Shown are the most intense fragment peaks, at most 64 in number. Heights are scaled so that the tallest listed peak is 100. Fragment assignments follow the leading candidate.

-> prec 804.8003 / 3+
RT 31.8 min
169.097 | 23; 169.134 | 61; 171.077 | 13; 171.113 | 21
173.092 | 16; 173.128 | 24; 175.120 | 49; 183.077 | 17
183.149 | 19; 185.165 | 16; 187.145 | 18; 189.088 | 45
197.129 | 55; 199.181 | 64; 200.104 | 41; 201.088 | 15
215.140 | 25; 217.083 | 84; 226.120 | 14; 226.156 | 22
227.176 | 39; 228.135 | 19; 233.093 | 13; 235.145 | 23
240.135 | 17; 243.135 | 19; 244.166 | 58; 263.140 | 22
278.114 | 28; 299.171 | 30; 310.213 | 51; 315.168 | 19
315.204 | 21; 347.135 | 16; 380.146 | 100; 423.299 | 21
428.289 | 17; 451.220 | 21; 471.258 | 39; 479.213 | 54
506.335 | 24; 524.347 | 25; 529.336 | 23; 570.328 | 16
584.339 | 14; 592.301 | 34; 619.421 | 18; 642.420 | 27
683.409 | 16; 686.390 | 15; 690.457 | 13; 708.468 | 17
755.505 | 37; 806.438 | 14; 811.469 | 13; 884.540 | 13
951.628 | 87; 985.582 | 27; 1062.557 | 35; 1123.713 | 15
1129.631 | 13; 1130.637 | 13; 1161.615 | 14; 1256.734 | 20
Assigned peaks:
189.088,a2
217.083,b2
226.156,y2-H2O
244.166,y2
299.171,AVQ internal
310.213,PVI internal
315.204,y3
380.146,b3
423.299,PVIL internal
428.289,y4
451.220,a4
479.213,b4
524.347,PVILT internal
529.336,y5
592.301,b5
642.420,y6
755.505,y7
951.628,y9
1062.557,b10
1123.713,y11
1161.615,b11
Peptide call: SEYVIVKGDAVQATPVILTLAPK (confidence 99%)
Modifications: none | Chemical formula: C111H186N26O33 | Backbone bonds with an ion: 14 of 22 | Protein match: Putative TonB-dependent siderophore receptor (NITMOv2_3447, A0A0K2GG49) | Position in protein: 100-122 | Protein's organism: Nitrospira moscoviensis | Measured neutral mass: 2411.379 Da | Order not fixed by the main ion series: S1-E2, V6-A10, A13-T14, P15-V16, P22-K23

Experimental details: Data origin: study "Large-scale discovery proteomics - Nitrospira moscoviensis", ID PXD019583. Species: Nitrospira moscoviensis. The proteins had been digested by trypsin. Source instrument: Q Exactive.